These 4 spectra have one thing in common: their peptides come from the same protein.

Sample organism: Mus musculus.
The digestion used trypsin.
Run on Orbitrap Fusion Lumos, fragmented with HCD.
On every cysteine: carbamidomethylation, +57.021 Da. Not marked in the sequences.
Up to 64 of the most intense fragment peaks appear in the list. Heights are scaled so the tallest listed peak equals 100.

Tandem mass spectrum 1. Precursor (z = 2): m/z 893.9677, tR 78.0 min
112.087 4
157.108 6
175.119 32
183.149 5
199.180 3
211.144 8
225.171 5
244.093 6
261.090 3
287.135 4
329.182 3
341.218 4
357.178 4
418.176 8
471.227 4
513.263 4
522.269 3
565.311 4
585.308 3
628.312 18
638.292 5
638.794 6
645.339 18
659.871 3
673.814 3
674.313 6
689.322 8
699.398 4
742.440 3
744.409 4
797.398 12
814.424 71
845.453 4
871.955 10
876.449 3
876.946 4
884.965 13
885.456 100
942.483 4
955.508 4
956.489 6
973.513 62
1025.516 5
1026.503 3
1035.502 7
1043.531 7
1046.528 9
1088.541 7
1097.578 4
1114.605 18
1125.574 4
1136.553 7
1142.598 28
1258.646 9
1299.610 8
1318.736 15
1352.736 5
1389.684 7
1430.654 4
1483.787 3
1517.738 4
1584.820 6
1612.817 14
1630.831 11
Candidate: RIQMGIDQTVPLMER
Estimated confidence: 99%
Marked peaks: 175.119 [y1 +R] | 645.339 [y5] | 744.409 [y6 +V] | 845.453 [y7 +T] | 973.513 [y8 +Q] | 1088.541 [y9 +D] | 1258.646 [y11 +GI] | 1389.684 [y12 +M] | 1517.738 [y13 +Q] | 1630.831 [y14 +I] | 699.398 [b6] | 814.424 [b7 +D] | 942.483 [b8 +Q] | 1043.531 [b9 +T] | 522.269 [b9++] | 1142.598 [b10 +V] | 1352.736 [b12 +PL] | 1483.787 [b13 +M] | 1612.817 [b14 +E] | 157.108 [y1-H2O] | 287.135 [y2-NH3] | 418.176 [y3-NH3] | 628.312 [y5-NH3] | 955.508 [y8-H2O] | 956.489 [y8-NH3] | 797.398 [b7-NH3] | 1025.516 [b9-H2O] | 1026.503 [b9-NH3] | 513.263 [b9-H2O++] | 1125.574 [b10-NH3] | 1114.605 [a10] | 1584.820 [a14] | 884.965 [precursor-H2O++] | 885.456 [precursor-NH3++] | 183.149 [int(PL-CO)] | 211.144 [int(PL)] | 244.093 [int(DQ)] | 261.090 [int(ME)] | 329.182 [int(QTV)] | 357.178 [int(IDQ)] | 471.227 [int(PLME)] | 112.087 [imm R-NH3]

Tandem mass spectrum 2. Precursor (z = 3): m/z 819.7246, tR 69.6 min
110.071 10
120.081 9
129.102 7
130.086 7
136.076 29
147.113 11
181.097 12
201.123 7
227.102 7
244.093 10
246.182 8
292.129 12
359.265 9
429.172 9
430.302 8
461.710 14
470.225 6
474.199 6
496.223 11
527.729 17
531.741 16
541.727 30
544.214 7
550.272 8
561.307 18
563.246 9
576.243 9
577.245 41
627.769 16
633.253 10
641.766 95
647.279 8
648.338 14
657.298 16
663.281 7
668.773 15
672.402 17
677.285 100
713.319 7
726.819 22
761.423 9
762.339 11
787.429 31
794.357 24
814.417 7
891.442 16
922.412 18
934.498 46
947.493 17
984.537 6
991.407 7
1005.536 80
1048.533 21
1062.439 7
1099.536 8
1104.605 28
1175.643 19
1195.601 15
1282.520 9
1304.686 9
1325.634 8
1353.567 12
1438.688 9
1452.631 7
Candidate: YQDHLHQCAEAVAFDQNALVK
Estimated confidence: 99%
Marked peaks: 147.113 [y1 +K] | 246.182 [y2 +V] | 359.265 [y3 +L] | 430.302 [y4 +A] | 672.402 [y6 +QN] | 787.429 [y7 +D] | 934.498 [y8 +F] | 1005.536 [y9 +A] | 1104.605 [y10 +V] | 1175.643 [y11 +A] | 1304.686 [y12 +E] | 292.129 [b2 +YQ] | 544.214 [b4 +DH] | 657.298 [b5 +L] | 794.357 [b6 +H] | 922.412 [b7 +Q] | 461.710 [b7++] | 541.727 [b8++ +C] | 577.245 [b9++ +A] | 1282.520 [b10 +E] | 641.766 [b10++] | 1353.567 [b11 +A] | 677.285 [b11++] | 1452.631 [b12 +V] | 726.819 [b12++] | 762.339 [b13++ +A] | 129.102 [y1-H2O] | 130.086 [y1-NH3] | 633.253 [b10-NH3++] | 668.773 [b11-NH3++] | 244.093 [int(QD)] | 429.172 [int(DQNA)] | 110.071 [imm H] | 120.081 [imm F] | 136.076 [imm Y]

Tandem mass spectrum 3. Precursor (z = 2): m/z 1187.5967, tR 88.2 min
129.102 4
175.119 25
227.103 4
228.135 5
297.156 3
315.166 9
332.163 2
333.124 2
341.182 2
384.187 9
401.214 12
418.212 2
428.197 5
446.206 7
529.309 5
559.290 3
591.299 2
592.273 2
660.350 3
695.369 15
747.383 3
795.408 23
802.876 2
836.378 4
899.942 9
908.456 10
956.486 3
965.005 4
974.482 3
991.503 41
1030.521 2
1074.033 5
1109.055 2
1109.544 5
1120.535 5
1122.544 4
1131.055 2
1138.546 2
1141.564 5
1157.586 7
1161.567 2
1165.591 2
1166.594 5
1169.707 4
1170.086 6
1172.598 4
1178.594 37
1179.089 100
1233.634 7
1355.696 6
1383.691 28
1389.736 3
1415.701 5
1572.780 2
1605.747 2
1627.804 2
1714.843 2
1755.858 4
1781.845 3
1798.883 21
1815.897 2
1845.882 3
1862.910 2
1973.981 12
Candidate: LNSMLPEAERLEPFSMKPER
Estimated confidence: 99%
Marked peaks: 175.119 [y1 +R] | 401.214 [y3 +PE] | 529.309 [y4 +K] | 660.350 [y5 +M] | 747.383 [y6 +S] | 991.503 [y8 +PF] | 1120.535 [y9 +E] | 1233.634 [y10 +L] | 1389.736 [y11 +R] | 695.369 [y11++] | 795.408 [y13++ +AE] | 1815.897 [y15 +PE] | 908.456 [y15++] | 965.005 [y16++ +L] | 1030.521 [y17++ +M] | 1074.033 [y18++ +S] | 1131.055 [y19++ +N] | 228.135 [b2 +LN] | 315.166 [b3 +S] | 446.206 [b4 +M] | 559.290 [b5 +L] | 1141.564 [b10] | 1383.691 [b12 +LE] | 1627.804 [b14 +PF] | 1714.843 [b15 +S] | 1845.882 [b16 +M] | 1973.981 [b17 +K] | 384.187 [y3-NH3] | 974.482 [y8-NH3] | 1572.780 [y13-NH3] | 1798.883 [y15-NH3] | 899.942 [y15-NH3++] | 956.486 [y16-NH3++] | 1122.544 [y19-NH3++] | 297.156 [b3-H2O] | 428.197 [b4-H2O] | 418.212 [a4] | 1355.696 [a12] | 1178.594 [precursor-H2O++] | 1179.089 [precursor-NH3++] | 227.103 [int(PE)] | 332.163 [int(SML)] | 333.124 [int(NSM)] | 591.299 [int(PFSMK)]

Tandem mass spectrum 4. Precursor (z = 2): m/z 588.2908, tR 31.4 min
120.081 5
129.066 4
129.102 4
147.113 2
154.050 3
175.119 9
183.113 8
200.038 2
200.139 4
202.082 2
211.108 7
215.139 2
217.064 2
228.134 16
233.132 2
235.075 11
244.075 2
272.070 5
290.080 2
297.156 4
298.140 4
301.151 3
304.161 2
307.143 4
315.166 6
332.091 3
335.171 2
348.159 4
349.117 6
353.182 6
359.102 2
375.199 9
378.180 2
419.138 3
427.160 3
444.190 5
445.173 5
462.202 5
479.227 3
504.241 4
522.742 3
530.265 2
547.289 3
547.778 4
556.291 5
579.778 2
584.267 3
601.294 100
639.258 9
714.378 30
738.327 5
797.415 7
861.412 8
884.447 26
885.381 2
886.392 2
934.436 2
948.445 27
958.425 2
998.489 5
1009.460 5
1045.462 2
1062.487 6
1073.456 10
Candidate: LNSM(ox)LPEAER
Estimated confidence: 99%
Marked peaks: 175.119 [y1 +R] | 304.161 [y2 +E] | 375.199 [y3 +A] | 504.241 [y4 +E] | 601.294 [y5 +P] | 301.151 [y5++] | 714.378 [y6 +L] | 861.412 [y7 +M(ox)] | 948.445 [y8 +S] | 1062.487 [y9 +N] | 228.134 [b2 +LN] | 315.166 [b3 +S] | 462.202 [b4 +M(ox)] | 584.267 [y5-NH3] | 797.415 [y7-CH4SO] | 884.447 [y8-CH4SO] | 998.489 [y9-CH4SO] | 1045.462 [y9-NH3] | 522.742 [y9-H2O++] | 211.108 [b2-NH3] | 297.156 [b3-H2O] | 298.140 [b3-NH3] | 444.190 [b4-H2O] | 445.173 [b4-NH3] | 200.139 [a2] | 556.291 [precursor-CH4SO++] | 579.778 [precursor-NH3++] | 202.082 [int(NS)] | 217.064 [int(SM(ox)-H2O)] | 235.075 [int(SM(ox))] | 348.159 [int(SM(ox)L)] | 349.117 [int(NSM(ox))]

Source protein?
BLOC-1-related complex subunit 5 (Borcs5, Q9D920).

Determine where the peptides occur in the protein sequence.
YQDHLHQCAEAVAFDQNALVK (96-116), RIQMGIDQTVPLMER (158-172), LNSMLPEAER (173-182), LNSMLPEAERLEPFSMKPER (173-192).

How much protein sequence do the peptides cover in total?
The peptides cover 56 of the 195 residues, i.e. 29%.